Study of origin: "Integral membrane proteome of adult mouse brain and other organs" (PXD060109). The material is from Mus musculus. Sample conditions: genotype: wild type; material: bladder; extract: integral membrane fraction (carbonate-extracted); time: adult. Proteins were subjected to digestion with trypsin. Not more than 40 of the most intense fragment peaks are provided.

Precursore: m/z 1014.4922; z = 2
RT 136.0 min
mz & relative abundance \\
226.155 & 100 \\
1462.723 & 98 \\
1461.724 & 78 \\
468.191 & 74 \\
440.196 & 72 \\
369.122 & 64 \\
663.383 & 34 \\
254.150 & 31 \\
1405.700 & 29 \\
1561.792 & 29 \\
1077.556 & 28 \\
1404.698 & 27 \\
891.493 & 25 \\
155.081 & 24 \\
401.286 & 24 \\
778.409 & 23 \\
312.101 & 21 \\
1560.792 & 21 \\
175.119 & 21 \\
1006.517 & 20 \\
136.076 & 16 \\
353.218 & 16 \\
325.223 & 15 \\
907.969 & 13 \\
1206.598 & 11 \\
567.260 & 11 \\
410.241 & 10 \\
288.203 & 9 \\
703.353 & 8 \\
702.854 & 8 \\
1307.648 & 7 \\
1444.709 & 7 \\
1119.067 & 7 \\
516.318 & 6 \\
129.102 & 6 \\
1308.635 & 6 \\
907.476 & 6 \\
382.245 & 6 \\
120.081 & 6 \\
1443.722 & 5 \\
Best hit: C[Pyro-carbamidomethyl]APGVVGPTEADIDFDIIR
Probability: 75%
Runners-up: anything else (prob. 25%)
Observed mass: 2026.970 Da
Peak annotations: {"1462.723": "y13 isotope", "1461.724": "y13", "468.191": "b5", "440.196": "a5", "369.122": "b4", "663.383": "y5", "254.150": "PGV internal", "1405.700": "y12 isotope", "1561.792": "y14 isotope", "1077.556": "y9", "1404.698": "y12", "891.493": "y7", "155.081": "PG internal", "401.286": "y3", "778.409": "y6", "312.101": "b3", "1560.792": "y14", "175.119": "y1", "1006.517": "y8", "353.218": "PGVV internal", "1206.598": "y10", "567.260": "b6", "410.241": "PGVVG internal", "288.203": "y2", "703.353": "y12++ isotope", "702.854": "y12++", "1307.648": "y11", "516.318": "y4", "907.476": "y17++", "120.081": "imm F", "1443.722": "y13-H2O"}